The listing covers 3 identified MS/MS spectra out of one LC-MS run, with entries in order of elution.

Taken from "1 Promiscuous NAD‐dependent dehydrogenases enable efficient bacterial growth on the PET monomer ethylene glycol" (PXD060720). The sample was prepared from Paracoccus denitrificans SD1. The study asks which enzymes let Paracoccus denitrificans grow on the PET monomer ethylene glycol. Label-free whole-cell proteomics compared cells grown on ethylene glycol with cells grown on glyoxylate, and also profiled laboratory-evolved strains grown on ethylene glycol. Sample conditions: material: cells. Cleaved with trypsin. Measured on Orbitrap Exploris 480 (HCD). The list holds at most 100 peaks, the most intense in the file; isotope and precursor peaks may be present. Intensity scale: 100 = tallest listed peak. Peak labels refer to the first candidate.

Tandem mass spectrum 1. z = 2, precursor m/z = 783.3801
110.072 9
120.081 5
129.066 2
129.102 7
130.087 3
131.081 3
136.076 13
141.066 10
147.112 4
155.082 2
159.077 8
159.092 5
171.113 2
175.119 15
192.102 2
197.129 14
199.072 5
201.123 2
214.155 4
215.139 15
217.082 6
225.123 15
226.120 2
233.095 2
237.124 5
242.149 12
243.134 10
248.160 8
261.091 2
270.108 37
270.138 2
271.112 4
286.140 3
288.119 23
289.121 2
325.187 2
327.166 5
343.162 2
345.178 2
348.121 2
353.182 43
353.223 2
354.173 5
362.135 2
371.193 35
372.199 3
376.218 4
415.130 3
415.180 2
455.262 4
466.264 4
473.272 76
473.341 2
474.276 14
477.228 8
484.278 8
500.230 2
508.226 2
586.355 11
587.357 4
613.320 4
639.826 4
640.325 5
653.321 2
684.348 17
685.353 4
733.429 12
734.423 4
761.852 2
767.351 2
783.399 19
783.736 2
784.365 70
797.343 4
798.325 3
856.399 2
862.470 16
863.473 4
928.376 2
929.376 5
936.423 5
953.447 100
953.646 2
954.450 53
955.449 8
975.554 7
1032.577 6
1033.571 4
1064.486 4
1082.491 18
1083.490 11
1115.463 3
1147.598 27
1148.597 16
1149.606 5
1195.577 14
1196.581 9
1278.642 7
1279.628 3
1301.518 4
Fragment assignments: y1 +R 175.119 | y5 684.348 | y7 +GD 856.399 | y8 +P 953.447 | y8++ 477.228 | y9 +E 1082.491 | y10 +L 1195.577 | b2 +EI 243.134 | b3 +Q 371.193 | b4 +L 484.278 | b5 +E 613.320 | y8-NH3 936.423 | y9-H2O 1064.486 | y11-H2O++ 653.321 | b2-H2O 225.123 | b3-H2O 353.182 | b4-H2O 466.264 | a2 215.139 | internal-PG 155.082 | internal-IQ-CO 214.155 | internal-IQ 242.149 | internal-PGD 270.108 | immonium F 120.081 | internal-PGD 13C 271.112 | b3 13C 372.199 | y5 13C 685.353 | y8 13C 954.450 | y8 13C2 955.449 | y9 13C 1083.490 | y10 13C 1196.581
Call: EIQLEPGDSFQFR
Chance of being right: 0.99
Other contenders: none close

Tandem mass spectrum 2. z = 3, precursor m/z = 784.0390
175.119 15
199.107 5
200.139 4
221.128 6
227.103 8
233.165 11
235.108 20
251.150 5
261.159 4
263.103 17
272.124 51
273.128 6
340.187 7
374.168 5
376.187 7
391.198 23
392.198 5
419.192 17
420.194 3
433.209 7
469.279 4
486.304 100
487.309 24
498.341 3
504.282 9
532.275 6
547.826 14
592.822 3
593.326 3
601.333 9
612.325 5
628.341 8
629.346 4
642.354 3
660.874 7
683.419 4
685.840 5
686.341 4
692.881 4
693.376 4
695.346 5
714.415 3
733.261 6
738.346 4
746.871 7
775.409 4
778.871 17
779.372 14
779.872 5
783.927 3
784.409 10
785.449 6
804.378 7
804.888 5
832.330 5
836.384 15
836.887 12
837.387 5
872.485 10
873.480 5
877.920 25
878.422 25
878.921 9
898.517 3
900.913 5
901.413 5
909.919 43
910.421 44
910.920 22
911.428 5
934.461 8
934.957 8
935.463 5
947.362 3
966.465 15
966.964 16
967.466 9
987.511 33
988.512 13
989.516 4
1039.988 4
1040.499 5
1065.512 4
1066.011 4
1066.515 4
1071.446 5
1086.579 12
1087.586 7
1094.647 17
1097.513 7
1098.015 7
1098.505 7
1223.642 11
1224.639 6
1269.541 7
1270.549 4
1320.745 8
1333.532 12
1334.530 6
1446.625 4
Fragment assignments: y1 +R 175.119 | y4 +PTI 486.304 | y5 +D 601.333 | y6 +L 714.415 | y8 +SA 872.485 | y9 +D 987.511 | y10 +V 1086.579 | y11 +H 1223.642 | y11++ 612.325 | y12++ +M[Oxidation] 685.840 | y14++ +GE 778.871 | y15++ +D 836.384 | y16++ +F 909.919 | y17++ +I 966.465 | y18++ +F 1039.988 | y19++ +D 1097.513 | b3 +GVD 272.124 | b4 +F 419.192 | b5 +I 532.275 | y4-NH3 469.279 | y14-CH4SO++ 746.871 | y16-CH4SO++ 877.920 | y16-H2O++ 900.913 | y17-CH4SO++ 934.461 | y19-CH4SO++ 1065.512 | a4 391.198 | a5 504.282 | internal-PT 199.107 | internal-FI-CO 233.165 | internal-DF-CO 235.108 | internal-FI 261.159 | internal-DF 263.103 | internal-DFI 376.187 | internal-IFDG 433.209 | b3 13C 273.128 | a4 13C 392.198 | b4 13C 420.194 | y4 13C 487.309 | y12++ 13C 686.341 | y14++ 13C 779.372 | y14++ 13C2 779.872 | y15++ 13C 836.887 | y15++ 13C2 837.387 | y16-CH4SO++ 13C 878.422 | y16-CH4SO++ 13C2 878.921 | y16-H2O++ 13C 901.413 | y16++ 13C 910.421 | y16++ 13C2 910.920 | y16++ 13C3 911.428 | y17-CH4SO++ 13C 934.957 | y17-CH4SO++ 13C2 935.463 | y17++ 13C 966.964 | y17++ 13C2 967.466 | y9 13C 988.512 | y9 13C2 989.516 | y19-CH4SO++ 13C 1066.011 | y19-CH4SO++ 13C2 1066.515 | y10 13C 1087.586 | y19++ 13C 1098.015 | y11 13C 1224.639
Call: GVDFIFDGEM[Oxidation]HVDSALDPTIR
Chance of being right: 0.99
Other contenders: none close

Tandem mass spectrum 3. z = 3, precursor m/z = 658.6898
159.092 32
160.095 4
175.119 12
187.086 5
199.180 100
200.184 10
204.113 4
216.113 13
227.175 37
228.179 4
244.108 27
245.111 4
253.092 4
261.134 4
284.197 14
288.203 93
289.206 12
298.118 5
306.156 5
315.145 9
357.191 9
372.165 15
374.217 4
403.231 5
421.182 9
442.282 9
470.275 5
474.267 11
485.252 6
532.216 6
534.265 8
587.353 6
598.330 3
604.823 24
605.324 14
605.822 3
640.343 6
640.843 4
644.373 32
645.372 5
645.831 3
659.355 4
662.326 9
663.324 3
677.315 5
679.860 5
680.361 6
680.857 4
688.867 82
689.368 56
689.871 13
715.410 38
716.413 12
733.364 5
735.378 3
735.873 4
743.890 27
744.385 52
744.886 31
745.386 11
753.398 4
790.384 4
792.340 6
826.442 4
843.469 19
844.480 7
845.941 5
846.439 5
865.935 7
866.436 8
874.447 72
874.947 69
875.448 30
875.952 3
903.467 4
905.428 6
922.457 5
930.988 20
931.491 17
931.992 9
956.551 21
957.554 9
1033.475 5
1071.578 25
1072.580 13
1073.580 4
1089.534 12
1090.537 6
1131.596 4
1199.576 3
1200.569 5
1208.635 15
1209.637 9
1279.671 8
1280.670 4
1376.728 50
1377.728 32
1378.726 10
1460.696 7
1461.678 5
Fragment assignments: y1 +R 175.119 | y2 +L 288.203 | y3 +D 403.231 | y4 +A 474.267 | y5 +L 587.353 | y6 +G 644.373 | y7 +A 715.410 | y8 +Q 843.469 | y9 +L 956.551 | y10 +D 1071.578 | y11 +H 1208.635 | y11++ 604.823 | y12 +A 1279.671 | y12++ 640.343 | y13 +P 1376.728 | y13++ 688.867 | y15++ +WQ 845.941 | y16++ +G 874.447 | y17++ +L 930.988 | b2 +IL 227.175 | b3 +G 284.197 | b4 +W 470.275 | b5 +Q 598.330 | b10 1131.596 | y8-NH3 826.442 | y13-H2O++ 679.860 | y14-H2O++ 743.890 | y14-NH3++ 744.385 | y16-NH3++ 865.935 | a2 199.180 | a4 442.282 | internal-GW-CO 216.113 | internal-GW 244.108 | internal-HD 253.092 | internal-PAH 306.156 | internal-WQ 315.145 | internal-LGW 357.191 | internal-GWQ 372.165 | internal-PAHD 421.182 | internal-LGWQ 485.252 | internal-PAHDL 534.265 | internal-PAHDLQ 662.326 | immonium W 159.092 | immonium W 13C 160.095 | a2 13C 200.184 | b2 13C 228.179 | internal-GW 13C 245.111 | y2 13C 289.206 | y11++ 13C 605.324 | y11++ 13C2 605.822 | y12++ 13C 640.843 | y6 13C 645.372 | internal-PAHDLQ 13C 663.324 | y13-H2O++ 13C 680.361 | y13-H2O++ 13C2 680.857 | y13++ 13C 689.368 | y13++ 13C2 689.871 | y7 13C 716.413 | y14-NH3++ 13C 744.886 | y14-NH3++ 13C2 745.386 | y15++ 13C 846.439 | y16-NH3++ 13C 866.436 | y16++ 13C 874.947 | y16++ 13C2 875.448 | y16++ 13C3 875.952 | y17++ 13C 931.491 | y17++ 13C2 931.992 | y9 13C 957.554 | y10 13C 1072.580 | y10 13C2 1073.580 | y11 13C 1209.637 | y12 13C 1280.670 | y13 13C 1377.728 | y13 13C2 1378.726
Call: ILGWQPAHDLQAGLADLR
Chance of being right: 0.99
Other contenders: none close